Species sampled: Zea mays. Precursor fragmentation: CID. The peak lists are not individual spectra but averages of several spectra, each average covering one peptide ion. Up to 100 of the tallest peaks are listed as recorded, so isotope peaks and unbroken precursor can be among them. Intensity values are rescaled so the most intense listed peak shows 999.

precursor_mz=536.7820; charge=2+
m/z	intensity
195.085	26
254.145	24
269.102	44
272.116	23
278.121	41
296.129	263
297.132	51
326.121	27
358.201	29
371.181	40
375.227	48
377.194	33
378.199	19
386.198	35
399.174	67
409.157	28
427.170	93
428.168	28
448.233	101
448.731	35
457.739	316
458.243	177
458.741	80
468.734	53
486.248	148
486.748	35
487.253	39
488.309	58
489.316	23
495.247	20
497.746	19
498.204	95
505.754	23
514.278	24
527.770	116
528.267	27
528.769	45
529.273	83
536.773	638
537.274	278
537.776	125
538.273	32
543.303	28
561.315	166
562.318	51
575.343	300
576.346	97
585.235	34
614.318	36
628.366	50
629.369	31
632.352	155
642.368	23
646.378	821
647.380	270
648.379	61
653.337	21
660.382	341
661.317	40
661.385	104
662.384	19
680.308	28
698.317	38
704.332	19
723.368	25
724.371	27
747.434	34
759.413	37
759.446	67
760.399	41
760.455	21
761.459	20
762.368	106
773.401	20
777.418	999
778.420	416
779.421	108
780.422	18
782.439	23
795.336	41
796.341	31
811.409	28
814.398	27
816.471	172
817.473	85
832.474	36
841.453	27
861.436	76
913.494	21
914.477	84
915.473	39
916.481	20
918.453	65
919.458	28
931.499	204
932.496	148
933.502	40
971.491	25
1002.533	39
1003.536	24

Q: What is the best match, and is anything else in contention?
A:
1) TGHMASLLSR - firm

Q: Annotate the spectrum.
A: 195.085 -> int. GH | 269.102 -> int. HM | 278.121 -> b3-H2O | 296.129 -> b3 | 297.132 -> b3 isotope | 326.121 -> int. GHM | 358.201 -> y3-NH3 | 375.227 -> y3 | 399.174 -> a4 | 409.157 -> b4-H2O | 427.170 -> b4 | 428.168 -> b4 isotope | 457.739 -> y8 2+ | 458.243 -> y8 2+ isotope | 458.741 -> y8 2+ 2nd isotope | 486.248 -> y9 2+ | 486.748 -> y9 2+ isotope | 487.253 -> y9 2+ 2nd isotope | 488.309 -> y4 | 489.316 -> y4 isotope | 498.204 -> b5 | 527.770 -> p-H2O 2+ | 528.267 -> p-H2O 2+ isotope | 536.773 -> p 2+ | 537.274 -> p 2+ isotope | 537.776 -> p 2+ 2nd isotope | 538.273 -> p 2+ 3rd isotope | 575.343 -> y5 | 576.346 -> y5 isotope | 585.235 -> b6 | 628.366 -> y6-H2O | 629.369 -> y6-H2O isotope | 646.378 -> y6 | 647.380 -> y6 isotope | 648.379 -> y6 2nd isotope | 680.308 -> b7-H2O | 698.317 -> b7 | 759.413 -> y7-H2O | 760.399 -> y7-NH3 | 777.418 -> y7 | 778.420 -> y7 isotope | 779.421 -> y7 2nd isotope | 780.422 -> y7 3rd isotope | 811.409 -> b8 | 914.477 -> y8 | 915.473 -> y8 isotope | 916.481 -> y8 2nd isotope | 971.491 -> y9